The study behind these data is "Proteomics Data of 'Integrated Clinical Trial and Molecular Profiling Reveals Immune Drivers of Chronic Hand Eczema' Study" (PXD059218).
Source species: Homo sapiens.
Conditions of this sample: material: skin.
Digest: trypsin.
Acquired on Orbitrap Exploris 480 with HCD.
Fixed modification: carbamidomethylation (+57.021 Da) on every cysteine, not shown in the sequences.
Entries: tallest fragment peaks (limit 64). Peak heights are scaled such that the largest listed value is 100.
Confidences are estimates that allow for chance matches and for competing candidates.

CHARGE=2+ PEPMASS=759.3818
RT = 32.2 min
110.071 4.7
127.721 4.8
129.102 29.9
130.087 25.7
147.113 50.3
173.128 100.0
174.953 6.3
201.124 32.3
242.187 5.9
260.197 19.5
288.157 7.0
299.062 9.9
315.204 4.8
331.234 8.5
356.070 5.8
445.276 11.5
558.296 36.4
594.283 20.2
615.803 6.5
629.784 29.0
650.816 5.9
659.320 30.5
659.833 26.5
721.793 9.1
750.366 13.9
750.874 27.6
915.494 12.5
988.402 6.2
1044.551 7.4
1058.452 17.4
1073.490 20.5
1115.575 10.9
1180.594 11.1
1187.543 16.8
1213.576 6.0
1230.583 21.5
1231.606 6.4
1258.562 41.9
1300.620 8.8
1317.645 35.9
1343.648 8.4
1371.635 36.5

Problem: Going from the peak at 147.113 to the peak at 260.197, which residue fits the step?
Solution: A difference of 113.084 is observed; it matches leucine or isoleucine (L/I), residue mass 113.084.

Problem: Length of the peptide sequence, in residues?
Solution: A total of 14 residues.

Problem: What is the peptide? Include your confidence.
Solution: SISDAEQRGENALK
Confidence in the match: near certain, 99%

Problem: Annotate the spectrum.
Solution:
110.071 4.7 ?
127.721 4.8 ?
129.102 29.9 y1-H2O+
130.087 25.7 y1-NH3+
147.113 50.3 y1+
173.128 100.0 a2+
174.953 6.3 ?
201.124 32.3 b2+
242.187 5.9 y2-H2O+
260.197 19.5 y2+
288.157 7.0 b3+
299.062 9.9 ?
315.204 4.8 ?
331.234 8.5 y3+
356.070 5.8 ?
445.276 11.5 y4+
558.296 36.4 y10++
594.283 20.2 ?
615.803 6.5 y11++
629.784 29.0 b12++
650.816 5.9 y12-NH3++
659.320 30.5 y12++
659.833 26.5 ?
721.793 9.1 ?
750.366 13.9 prec-H2O++
750.874 27.6 prec-NH3++
915.494 12.5 y8+
988.402 6.2 ?
1044.551 7.4 y9+
1058.452 17.4 ?
1073.490 20.5 b10+
1115.575 10.9 y10+
1180.594 11.1 ?
1187.543 16.8 b11+
1213.576 6.0 y11-NH3+
1230.583 21.5 ?
1231.606 6.4 ?
1258.562 41.9 b12+
1300.620 8.8 y12-NH3+
1317.645 35.9 y12+
1343.648 8.4 a13+
1371.635 36.5 b13+

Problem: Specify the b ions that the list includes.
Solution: b2, b3, b10, b11, b12 and b13.

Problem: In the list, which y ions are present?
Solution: y1, y2, y3, y4, y8, y9, y10, y11 and y12.

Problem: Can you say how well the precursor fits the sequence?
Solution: m/z calculated: 759.3814. Resulting error: +0.6 ppm.